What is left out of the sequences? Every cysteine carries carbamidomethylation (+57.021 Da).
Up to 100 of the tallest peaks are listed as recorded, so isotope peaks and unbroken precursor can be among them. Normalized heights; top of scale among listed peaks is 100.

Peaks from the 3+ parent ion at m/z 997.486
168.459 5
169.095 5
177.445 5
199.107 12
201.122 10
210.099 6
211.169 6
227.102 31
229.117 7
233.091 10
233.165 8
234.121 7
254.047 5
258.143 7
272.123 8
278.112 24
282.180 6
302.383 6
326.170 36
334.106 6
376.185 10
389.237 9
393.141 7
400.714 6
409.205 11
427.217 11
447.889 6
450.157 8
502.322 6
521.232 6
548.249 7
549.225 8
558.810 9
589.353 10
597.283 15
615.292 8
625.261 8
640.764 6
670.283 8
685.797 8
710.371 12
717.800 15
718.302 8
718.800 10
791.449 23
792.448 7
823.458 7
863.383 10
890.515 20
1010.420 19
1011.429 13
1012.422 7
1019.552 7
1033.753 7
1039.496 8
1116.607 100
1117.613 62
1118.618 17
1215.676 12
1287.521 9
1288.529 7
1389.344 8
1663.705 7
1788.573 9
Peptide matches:
1) YNDGVKGEM[Oxidation]YNFLDIVPEVTTSILEK [99%]
Modified residues: oxidation on M9
Molecular formula: C134H208N30O45S
Calculated mass: 2989.4631 Da
Explained intensity: 73%
Cleavages seen: 16 of 25
Source protein: Candidate deacetylase Carbohydrate esterase family 14 (Fjoh_2961, A5FFN5)
Species: Flavobacterium johnsoniae
Order not shown by the fragments: Y1-N2, K6-E8, Y10-N11, L13-I15, L24-K26
What each peak is: PE-CO internal (199.11), VT internal (201.12), PE internal (227.10), LD internal (229.12), y2-H2O (258.14), DGV internal (272.12), b2 (278.11), VPE internal (326.17), GEM[Oxidation] internal (334.11), FLD internal (376.19), y3 (389.24), b3 (393.14), PEVT internal (427.22), b4 (450.16), y4 (502.32), a5 (521.23), b5 (549.23), y10(2+) (558.81), y5 (589.35), PEVTTS internal (615.29), b12(2+) (717.80), b12(2+) M+1 (718.30), b12(2+) M+2 (718.80), y7 (791.45), y7 M+1 (792.45), b8 (863.38), y8 (890.52), b9 (1010.42), b9 M+1 (1011.43), y9 (1019.55), y10 (1116.61), y10 M+1 (1117.61), y10 M+2 (1118.62), y11 (1215.68), b11 (1287.52), b11 M+1 (1288.53)

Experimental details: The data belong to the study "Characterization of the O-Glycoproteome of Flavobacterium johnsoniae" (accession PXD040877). The sample analysed here came from Flavobacterium johnsoniae UW101. The proteins had been digested by trypsin. Acquired on Orbitrap Fusion Lumos.